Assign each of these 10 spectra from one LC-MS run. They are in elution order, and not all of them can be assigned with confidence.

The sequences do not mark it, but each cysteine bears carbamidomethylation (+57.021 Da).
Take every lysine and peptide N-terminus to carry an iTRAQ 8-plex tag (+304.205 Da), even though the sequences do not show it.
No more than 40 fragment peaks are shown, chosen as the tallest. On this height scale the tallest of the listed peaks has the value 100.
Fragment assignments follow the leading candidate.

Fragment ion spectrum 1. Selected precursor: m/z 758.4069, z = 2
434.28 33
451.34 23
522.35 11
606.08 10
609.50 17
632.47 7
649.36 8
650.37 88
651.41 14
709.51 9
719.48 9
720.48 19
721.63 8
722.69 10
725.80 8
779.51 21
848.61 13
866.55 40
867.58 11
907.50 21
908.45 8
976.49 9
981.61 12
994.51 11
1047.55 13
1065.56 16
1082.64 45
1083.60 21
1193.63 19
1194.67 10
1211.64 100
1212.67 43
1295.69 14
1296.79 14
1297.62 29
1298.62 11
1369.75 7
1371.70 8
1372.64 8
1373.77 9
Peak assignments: 451.34 y1 +K | 522.35 y2 +A | 609.50 y3 +S | 866.55 y5 +EQ | 981.61 y6 +D | 1082.64 y7 +T | 434.28 b1 +E | 650.37 b3 +TD | 779.51 b4 +E | 907.50 b5 +Q | 994.51 b6 +S | 1065.56 b7 +A | 719.48 y4-H2O | 720.48 y4-NH3 | 848.61 y5-H2O | 632.47 b3-H2O | 976.49 b6-H2O | 1047.55 b7-H2O | 651.41 b3 iso1 | 721.63 y4-NH3 iso1 | 867.58 y5 iso1 | 908.45 b5 iso1 | 1083.60 y7 iso1
Proposed peptides: {"ETDEQSAK": 0.99}

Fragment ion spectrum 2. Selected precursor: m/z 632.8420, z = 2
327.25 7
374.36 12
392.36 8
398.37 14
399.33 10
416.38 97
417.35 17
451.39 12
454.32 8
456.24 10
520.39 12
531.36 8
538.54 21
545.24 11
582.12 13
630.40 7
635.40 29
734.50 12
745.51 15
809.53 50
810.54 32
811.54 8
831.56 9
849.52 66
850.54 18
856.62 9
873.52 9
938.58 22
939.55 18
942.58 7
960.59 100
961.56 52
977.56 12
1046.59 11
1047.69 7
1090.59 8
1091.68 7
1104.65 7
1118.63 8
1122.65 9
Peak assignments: 416.38 y3 +QLR | 531.36 y4 +D | 630.40 y5 +V | 745.51 y6 +D | 873.52 y7 +Q | 392.36 b1 +S | 520.39 b2 +Q | 635.40 b3 +D | 734.50 b4 +V | 849.52 b5 +D | 977.56 b6 +Q | 1090.59 b7 +L | 398.37 y3-H2O | 831.56 b5-H2O | 960.59 b6-NH3 | 417.35 y3 iso1 | 850.54 b5 iso1 | 961.56 b6-NH3 iso1 | 1091.68 b7 iso1
Proposed peptides: {"SQDVDQLR": 0.99}

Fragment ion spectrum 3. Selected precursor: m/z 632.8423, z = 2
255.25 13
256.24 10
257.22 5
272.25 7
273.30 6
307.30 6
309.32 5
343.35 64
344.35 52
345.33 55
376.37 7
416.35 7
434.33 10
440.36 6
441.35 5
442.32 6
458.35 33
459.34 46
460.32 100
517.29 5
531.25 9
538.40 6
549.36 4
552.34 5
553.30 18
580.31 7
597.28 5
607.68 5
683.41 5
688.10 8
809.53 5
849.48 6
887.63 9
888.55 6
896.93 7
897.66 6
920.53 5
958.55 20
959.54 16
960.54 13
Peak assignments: nothing assigned
Proposed peptides: no peptide assigned

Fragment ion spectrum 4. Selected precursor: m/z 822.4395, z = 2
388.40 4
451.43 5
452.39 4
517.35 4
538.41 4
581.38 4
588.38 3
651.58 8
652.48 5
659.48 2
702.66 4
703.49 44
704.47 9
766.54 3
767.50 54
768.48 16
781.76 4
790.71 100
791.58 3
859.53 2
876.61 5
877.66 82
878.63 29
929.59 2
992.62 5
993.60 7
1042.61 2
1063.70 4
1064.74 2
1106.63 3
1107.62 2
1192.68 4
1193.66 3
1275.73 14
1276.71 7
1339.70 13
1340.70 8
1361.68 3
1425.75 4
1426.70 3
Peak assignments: 451.43 y1 +K | 538.41 y2 +S | 651.58 y3 +L | 877.66 y5 +PE | 992.62 y6 +D | 1063.70 y7 +A | 1192.68 y8 +E | 452.39 b1 +M(ox) | 581.38 b2 +E | 652.48 b3 +A | 767.50 b4 +D | 993.60 b6 +PE | 1106.63 b7 +L | 1193.66 b8 +S | 768.48 b4 iso1 | 878.63 y5 iso1 | 1064.74 y7 iso1 | 1107.62 b7 iso1
Proposed peptides: {"M(ox)EADPELSK": 0.99}

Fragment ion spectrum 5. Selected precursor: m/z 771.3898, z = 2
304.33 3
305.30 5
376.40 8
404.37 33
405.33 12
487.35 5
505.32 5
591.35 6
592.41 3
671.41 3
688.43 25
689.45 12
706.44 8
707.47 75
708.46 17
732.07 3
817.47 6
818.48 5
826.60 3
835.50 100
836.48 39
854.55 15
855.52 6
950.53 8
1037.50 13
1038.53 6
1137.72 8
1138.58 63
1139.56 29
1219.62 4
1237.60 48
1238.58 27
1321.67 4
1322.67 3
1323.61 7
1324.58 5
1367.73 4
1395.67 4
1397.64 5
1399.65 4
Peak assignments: 304.33 y2 +ER | 405.33 y3 +T | 591.35 y5 +GE | 688.43 y6 +P | 835.50 y7 +F | 950.53 y8 +D | 1037.50 y9 +S | 1138.58 y10 +T | 404.37 b1 +V | 505.32 b2 +T | 592.41 b3 +S | 707.47 b4 +D | 854.55 b5 +F | 1137.72 b8 +PGE | 1367.73 b10 +TE | 671.41 y6-NH3 | 817.47 y7-H2O | 487.35 b2-H2O | 376.40 a1 | 826.60 a5 | 708.46 b4 iso1 | 836.48 y7 iso1 | 855.52 b5 iso1 | 1038.53 y9 iso1 | 1139.56 y10 iso1
Proposed peptides: {"VTSDFPGETER": 0.99}

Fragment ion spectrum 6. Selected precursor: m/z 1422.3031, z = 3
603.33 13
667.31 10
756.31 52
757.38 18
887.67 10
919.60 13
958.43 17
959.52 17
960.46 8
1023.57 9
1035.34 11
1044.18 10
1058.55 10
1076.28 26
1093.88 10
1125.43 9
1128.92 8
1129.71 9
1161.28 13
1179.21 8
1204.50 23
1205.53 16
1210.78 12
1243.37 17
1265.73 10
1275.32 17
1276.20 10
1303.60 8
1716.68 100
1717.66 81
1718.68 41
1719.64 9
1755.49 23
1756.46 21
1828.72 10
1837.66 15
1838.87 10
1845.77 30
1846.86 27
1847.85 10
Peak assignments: 756.31 y6 | 958.43 y8 +SD | 1204.50 y10 +FV | 1303.60 y11 +V | 1716.68 y16 | 1845.77 y17 +E | 667.31 b3 +SM(ox)Q | 1023.57 b7 | 1837.66 b13 | 919.60 b13 2+ | 1076.28 b16 2+ +PTD | 1125.43 b17 2+ +V | 1161.28 b18 2+ +A | 1210.78 b19 2+ +V | 1275.32 b20 2+ +E | 1755.49 b30 2+ | 1828.72 y17-NH3 | 757.38 y6 iso1 | 1205.53 y10 iso1 | 1717.66 y16 iso1 | 1846.86 y17 iso1
Proposed peptides: {"SM(ox)QPGSDQNHFCQPTDVAVEPSTGAVFVSDGYCNSR": 0.90}

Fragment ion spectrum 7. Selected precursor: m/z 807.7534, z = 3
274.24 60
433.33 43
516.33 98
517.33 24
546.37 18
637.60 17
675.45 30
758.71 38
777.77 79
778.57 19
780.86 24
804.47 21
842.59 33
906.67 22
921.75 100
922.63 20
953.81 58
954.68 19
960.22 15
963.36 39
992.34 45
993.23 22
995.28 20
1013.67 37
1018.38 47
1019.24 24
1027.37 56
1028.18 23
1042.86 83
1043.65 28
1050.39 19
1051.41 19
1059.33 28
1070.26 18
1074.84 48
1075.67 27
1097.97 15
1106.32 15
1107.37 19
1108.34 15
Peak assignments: 274.24 y2 +VR | 516.33 y4 +LE | 995.28 y16 2+ | 433.33 b1 +Q | 546.37 b2 +L | 675.45 b3 +E | 804.47 b4 +E | 637.60 b8 2+ | 758.71 b10 2+ +LE | 953.81 b13 2+ +QM(ox)D | 1074.84 b15 2+ +LE | 517.33 y4 iso1
Proposed peptides: {"QLEEARELLEQM(ox)DLEVR": 0.99}

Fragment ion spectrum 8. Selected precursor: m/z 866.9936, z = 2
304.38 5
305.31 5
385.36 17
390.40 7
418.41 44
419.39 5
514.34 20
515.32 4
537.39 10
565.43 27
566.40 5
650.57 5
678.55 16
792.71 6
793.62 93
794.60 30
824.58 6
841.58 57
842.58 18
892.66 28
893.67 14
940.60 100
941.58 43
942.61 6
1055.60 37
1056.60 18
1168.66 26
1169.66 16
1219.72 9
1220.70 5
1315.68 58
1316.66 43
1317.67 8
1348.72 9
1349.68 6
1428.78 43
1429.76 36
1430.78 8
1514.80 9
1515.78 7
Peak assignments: 385.36 y3 +PLR | 514.34 y4 +E | 841.58 y7 +PTE | 940.60 y8 +V | 1055.60 y9 +D | 1168.66 y10 +L | 1315.68 y11 +F | 418.41 b1 +L | 565.43 b2 +F | 678.55 b3 +L | 793.62 b4 +D | 892.66 b5 +V | 1219.72 b8 +PTE | 1348.72 b9 +E | 824.58 y7-NH3 | 390.40 a1 | 537.39 a2 | 650.57 a3 | 419.39 b1 iso1 | 515.32 y4 iso1 | 566.40 b2 iso1 | 794.60 b4 iso1 | 842.58 y7 iso1 | 893.67 b5 iso1 | 941.58 y8 iso1 | 1056.60 y9 iso1 | 1169.66 y10 iso1 | 1220.70 b8 iso1 | 1316.66 y11 iso1 | 1349.68 b9 iso1
Proposed peptides: {"LFLDVPTEEPLR": 0.99}

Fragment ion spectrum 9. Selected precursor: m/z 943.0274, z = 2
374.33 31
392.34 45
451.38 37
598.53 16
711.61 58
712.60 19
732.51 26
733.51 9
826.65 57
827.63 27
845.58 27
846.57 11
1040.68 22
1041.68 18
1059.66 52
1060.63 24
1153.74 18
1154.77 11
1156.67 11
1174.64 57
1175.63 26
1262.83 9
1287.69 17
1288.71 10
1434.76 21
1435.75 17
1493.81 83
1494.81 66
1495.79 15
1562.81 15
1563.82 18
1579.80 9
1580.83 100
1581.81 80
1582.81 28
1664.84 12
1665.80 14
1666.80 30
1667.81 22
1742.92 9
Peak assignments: 451.38 y1 +K | 598.53 y2 +F | 711.61 y3 +L | 826.65 y4 +D | 1040.68 y6 +VD | 1153.74 y7 +L | 1493.81 y10 +PNE | 392.34 b1 +S | 732.51 b4 +PNE | 845.58 b5 +L | 1059.66 b7 +VD | 1174.64 b8 +D | 1287.69 b9 +L | 1434.76 b10 +F | 1156.67 b8-H2O | 712.60 y3 iso1 | 733.51 b4 iso1 | 827.63 y4 iso1 | 846.57 b5 iso1 | 1060.63 b7 iso1 | 1154.77 y7 iso1 | 1175.63 b8 iso1 | 1288.71 b9 iso1 | 1435.75 b10 iso1 | 1494.81 y10 iso1
Proposed peptides: {"SPNELVDDLFK": 0.99}

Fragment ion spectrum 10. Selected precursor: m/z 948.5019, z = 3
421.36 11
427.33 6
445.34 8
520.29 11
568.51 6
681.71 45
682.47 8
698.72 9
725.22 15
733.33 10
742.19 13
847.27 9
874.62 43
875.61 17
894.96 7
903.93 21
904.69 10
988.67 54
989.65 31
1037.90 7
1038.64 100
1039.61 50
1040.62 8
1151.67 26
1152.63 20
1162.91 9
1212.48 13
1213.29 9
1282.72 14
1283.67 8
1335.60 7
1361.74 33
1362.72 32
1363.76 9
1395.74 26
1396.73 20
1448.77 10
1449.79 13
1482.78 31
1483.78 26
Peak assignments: 421.36 y3 +FVR | 520.29 y4 +V | 874.62 y7 +PQE | 988.67 y8 +N | 1151.67 y9 +Y | 1361.74 y11 +PI | 681.71 y11 2+ | 1448.77 y12 +S | 725.22 y12 2+ | 903.93 y15 2+ +PFL | 1038.64 b6 | 568.51 b7 2+ +P | 1282.72 b8 +F | 1395.74 b9 +L | 698.72 b9 2+ | 1482.78 b10 +S | 742.19 b10 2+ | 847.27 b12 2+ +PI | 1162.91 b17 2+ | 1212.48 b18 2+ +V | 1335.60 b20 2+ +FV | 875.61 y7 iso1 | 989.65 y8 iso1 | 1039.61 b6 iso1 | 1152.63 y9 iso1 | 1283.67 b8 iso1 | 1362.72 y11 iso1 | 1396.73 b9 iso1 | 1483.78 b10 iso1
Proposed peptides: {"NYVEDIPFLSPIYNPQEVFVR": 0.99}

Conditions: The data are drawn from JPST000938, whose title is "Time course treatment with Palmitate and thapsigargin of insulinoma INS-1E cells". Source species: Rattus rattus. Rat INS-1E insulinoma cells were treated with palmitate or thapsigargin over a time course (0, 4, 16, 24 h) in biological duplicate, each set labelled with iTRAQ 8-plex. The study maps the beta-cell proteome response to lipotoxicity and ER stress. Sample details: material: INS-1E insulinoma cells; strain: INS-1E. The proteins underwent trypsin digestion. Spectra were acquired by CID fragmentation; the instrument was LTQ Orbitrap Velos. The fragment scans are low resolution (about ±0.5 m/z).